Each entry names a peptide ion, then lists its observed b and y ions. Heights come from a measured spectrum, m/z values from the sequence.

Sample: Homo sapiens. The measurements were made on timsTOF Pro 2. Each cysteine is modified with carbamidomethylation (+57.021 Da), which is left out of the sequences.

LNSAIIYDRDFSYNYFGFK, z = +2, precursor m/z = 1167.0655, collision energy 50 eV
351.203 999 y3
498.271 605 y4
499.287 577 b5
661.334 141 y5
775.377 689 y6
890.462 141 b8
1161.590 985 b10
1172.541 155 y9
1287.568 183 y10
1558.696 478 y12
1558.754 310 b13

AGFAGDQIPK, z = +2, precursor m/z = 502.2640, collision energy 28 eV
244.166 188 y2
276.134 307 b3
347.171 234 b4
357.250 155 y3
485.308 143 y4
519.220 236 b6
600.335 87 y5
647.278 48 b7
657.357 463 y6
728.394 999 y7
760.362 58 b8
857.415 17 b9
875.462 179 y8
932.484 145 y9

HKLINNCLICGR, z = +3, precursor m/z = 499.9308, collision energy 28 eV
392.171 999 y3
492.329 226 b4
505.255 78 y4
606.372 78 b5
618.339 375 y5
778.370 304 y6
993.530 164 b8

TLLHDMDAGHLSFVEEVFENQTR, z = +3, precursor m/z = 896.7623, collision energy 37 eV
276.167 999 y2
328.223 400 b3
397.693 200 y6²⁺
447.227 291 y7²⁺
465.282 100 b4
518.268 209 y4
546.251 572 b10²⁺
580.309 291 b5
602.793 500 b11²⁺
625.804 100 y10²⁺
646.309 708 b12²⁺
647.311 490 y5
711.349 363 b6
719.843 400 b13²⁺
769.377 490 b14²⁺
794.379 554 y6
826.376 118 b7
833.898 354 b15²⁺
867.926 209 y14²⁺
893.448 354 y7
896.437 427 y15²⁺
897.413 481 b8
898.420 309 b16²⁺
931.955 200 y16²⁺
947.954 91 b17²⁺
954.435 318 b9
1021.488 454 b18²⁺
1022.490 381 y8
1054.989 300 y18²⁺
1086.009 318 b19²⁺
1112.502 372 y19²⁺
1151.533 236 y9
1181.032 563 y20²⁺
1204.578 236 b11
1207.060 200 b21²⁺
1237.574 100 y21²⁺
1250.601 436 y10
1397.670 100 y11
1484.702 327 y12
1597.786 645 y13

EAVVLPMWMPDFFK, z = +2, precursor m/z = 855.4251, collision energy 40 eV
300.155 999 b3
512.308 186 b5
653.329 169 y5
784.370 186 y6
926.480 626 b8
970.449 186 y7
1101.490 745 y8
1198.542 508 y9
1410.695 169 y11

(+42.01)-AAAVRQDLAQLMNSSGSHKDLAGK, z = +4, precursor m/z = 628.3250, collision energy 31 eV
256.129 999 b3
355.198 855 b4
469.756 670 b9²⁺
500.265 697 y10²⁺
511.299 131 b5
543.781 670 y11²⁺
600.802 579 y12²⁺
631.377 145 y6
639.357 131 b6
666.322 131 y13²⁺
722.864 131 y14²⁺
754.384 697 b7
756.385 302 b14²⁺
822.412 670 y16²⁺
855.468 131 y8
867.468 368 b8
938.505 802 b9
1066.564 644 b10
1086.554 473 y11
1200.597 815 y12

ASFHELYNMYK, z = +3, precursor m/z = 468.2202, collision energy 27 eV
310.176 699 y2
441.217 562 y3
443.204 999 b4
549.258 662 y8²⁺
555.260 749 y4
572.246 150 b5
622.792 125 y9²⁺
666.308 337 y10²⁺
685.330 150 b6
718.323 562 y5
831.407 287 y6
848.394 125 b7
960.450 500 y7
962.437 649 b8

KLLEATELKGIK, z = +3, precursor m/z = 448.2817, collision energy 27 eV
317.218 188 y3
430.266 75 y8²⁺
445.313 999 y4
484.313 180 b4
551.329 691 y10²⁺
555.350 158 b5
558.397 368 y5
656.398 195 b6
687.440 353 y6
785.440 173 b7
788.488 75 y7
859.525 601 y8
988.567 285 y9
1101.651 218 y10

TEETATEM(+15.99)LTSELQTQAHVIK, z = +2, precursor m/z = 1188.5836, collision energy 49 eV
909.351 200 b8
924.526 999 y8
1037.610 699 y9
1253.685 500 y11
1354.733 400 y12
1467.817 919 y13
1614.852 220 y14

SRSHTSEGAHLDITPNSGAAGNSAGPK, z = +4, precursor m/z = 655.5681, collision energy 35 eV
372.224 437 y4
421.691 136 b8²⁺
459.256 252 y5
525.739 107 b10²⁺
564.276 999 y13²⁺
569.279 437 b5
573.299 562 y6
582.281 301 b11²⁺
630.321 951 y7
639.795 708 b12²⁺
656.311 504 b6
696.337 97 b13²⁺
701.358 553 y8
746.861 659 b14²⁺
772.395 271 y9
829.416 504 y10
889.445 126 y19²⁺
913.412 107 b9
916.448 378 y11
924.435 310 b18²⁺
1030.491 233 y12